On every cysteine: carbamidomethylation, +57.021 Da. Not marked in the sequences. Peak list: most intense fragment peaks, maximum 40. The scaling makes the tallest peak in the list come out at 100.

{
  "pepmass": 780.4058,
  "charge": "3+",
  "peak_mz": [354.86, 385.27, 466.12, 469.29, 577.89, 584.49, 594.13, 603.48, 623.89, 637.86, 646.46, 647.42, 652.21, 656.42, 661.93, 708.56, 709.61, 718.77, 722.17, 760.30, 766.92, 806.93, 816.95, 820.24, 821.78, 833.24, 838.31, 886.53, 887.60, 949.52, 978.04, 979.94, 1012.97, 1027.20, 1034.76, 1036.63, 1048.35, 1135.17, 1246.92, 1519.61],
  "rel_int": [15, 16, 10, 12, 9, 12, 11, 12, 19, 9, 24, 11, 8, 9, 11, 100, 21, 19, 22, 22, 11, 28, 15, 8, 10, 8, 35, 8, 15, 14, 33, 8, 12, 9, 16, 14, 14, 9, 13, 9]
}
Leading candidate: S(ph)VDGGAAAEPISPASGALPLLLPR - very strong
Modifications: phosphorylation on S1 | Elemental formula: C100H168N27O35P | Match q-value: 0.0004 | Order not fixed by the main ion series: S1-D3, G4-E9, P10-I11, S12-A14, G16-A17, P19-L21, P23-R24
Fragment annotation:
mz,ion
385.27,y3
708.56,y6
354.86,y6++
821.78,y7
949.52,y9
1036.63,y10
646.46,y13++
979.94,y21++
838.31,b9
1048.35,b11
652.21,b14++
760.30,b17++
978.04,b21++
1034.76,b22++
469.29,b6-H3PO4
820.24,b9-H2O
709.61,y6 isotope

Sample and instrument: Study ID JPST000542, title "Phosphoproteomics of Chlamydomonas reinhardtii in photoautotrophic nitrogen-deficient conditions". Phosphopeptide-enriched digests of Chlamydomonas cells analysed by LC-MS/MS on an LTQ Orbitrap. The protease here was trypsin. Instrument | LTQ Orbitrap. Low-resolution MS/MS; allow 0.5 m/z on fragment masses.